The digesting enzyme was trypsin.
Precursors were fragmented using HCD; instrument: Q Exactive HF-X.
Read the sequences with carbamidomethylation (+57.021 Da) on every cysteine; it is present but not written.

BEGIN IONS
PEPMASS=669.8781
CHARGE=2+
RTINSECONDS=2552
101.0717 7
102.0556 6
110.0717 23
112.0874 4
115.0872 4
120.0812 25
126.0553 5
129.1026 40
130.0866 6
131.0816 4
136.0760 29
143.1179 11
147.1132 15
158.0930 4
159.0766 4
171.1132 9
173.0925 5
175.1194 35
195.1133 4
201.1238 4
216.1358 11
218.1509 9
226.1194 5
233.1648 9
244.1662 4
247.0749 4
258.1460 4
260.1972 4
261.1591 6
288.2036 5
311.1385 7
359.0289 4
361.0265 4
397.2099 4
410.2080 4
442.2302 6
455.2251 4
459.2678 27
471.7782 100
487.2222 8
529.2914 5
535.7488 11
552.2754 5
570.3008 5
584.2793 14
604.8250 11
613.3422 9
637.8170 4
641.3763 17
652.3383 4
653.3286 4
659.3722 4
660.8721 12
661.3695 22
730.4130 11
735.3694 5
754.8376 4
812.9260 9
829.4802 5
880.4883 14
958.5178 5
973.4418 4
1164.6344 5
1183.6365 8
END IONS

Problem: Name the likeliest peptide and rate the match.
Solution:
1. IPADIRVDGGVAR	99%

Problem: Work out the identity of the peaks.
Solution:
| m/z | ion |
|---|---|
| 112.0874 | Imm-R-NH3 |
| 158.0930 | y1-NH3+ |
| 175.1194 | y1+ |
| 397.2099 | b4+ |
| 459.2678 | y5+ |
| 471.7782 | y9++ |
| 529.2914 | y10++ |
| 604.8250 | y12-NH3++ |
| 613.3422 | y12++ |
| 660.8721 | precursor-H2O++ |
| 661.3695 | precursor-NH3++ |
| 880.4883 | b8+ |
| 1164.6344 | b12+ |
Probable second peptide in the scan: VASKPTKDPQEVALEEIR/3 at m/z 670.70, with b2+ 171.1132, b3+ 258.1460, y2+ 288.2036, y5+ 659.3722, y6+ 730.4130, y7+ 829.4802, y8+ 958.5178, y10+ 1183.6365